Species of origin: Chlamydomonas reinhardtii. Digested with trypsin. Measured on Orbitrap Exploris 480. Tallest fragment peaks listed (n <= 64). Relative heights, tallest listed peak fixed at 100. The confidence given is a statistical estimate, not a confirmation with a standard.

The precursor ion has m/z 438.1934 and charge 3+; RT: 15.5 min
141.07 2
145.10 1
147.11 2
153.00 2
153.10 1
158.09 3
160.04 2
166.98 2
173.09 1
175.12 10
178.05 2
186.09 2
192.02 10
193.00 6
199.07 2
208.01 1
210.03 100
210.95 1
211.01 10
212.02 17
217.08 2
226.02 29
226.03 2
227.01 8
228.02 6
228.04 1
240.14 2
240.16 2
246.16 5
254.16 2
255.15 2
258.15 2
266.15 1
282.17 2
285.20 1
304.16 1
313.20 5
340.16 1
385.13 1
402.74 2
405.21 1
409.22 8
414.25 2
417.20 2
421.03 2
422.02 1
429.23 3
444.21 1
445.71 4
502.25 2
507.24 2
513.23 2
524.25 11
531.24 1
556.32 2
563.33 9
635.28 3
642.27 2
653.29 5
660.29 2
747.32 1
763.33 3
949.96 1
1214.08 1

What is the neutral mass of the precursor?
1311.558 Da, where the mass equals 3 times (m/z − 1.00728).

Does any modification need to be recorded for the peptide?
Nope.

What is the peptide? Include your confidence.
{"KEGESEEDYAR": "99%"}

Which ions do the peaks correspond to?
175.12 (y1), 246.16 (y2), 409.22 (y3), 524.25 (y4), 653.29 (y5), 258.15 (b2), 444.21 (b4), 531.24 (b5), 660.29 (b6), 158.09 (y1-NH3), 635.28 (y5-H2O), 240.14 (b2-H2O), 513.23 (b5-H2O), 642.27 (b6-H2O)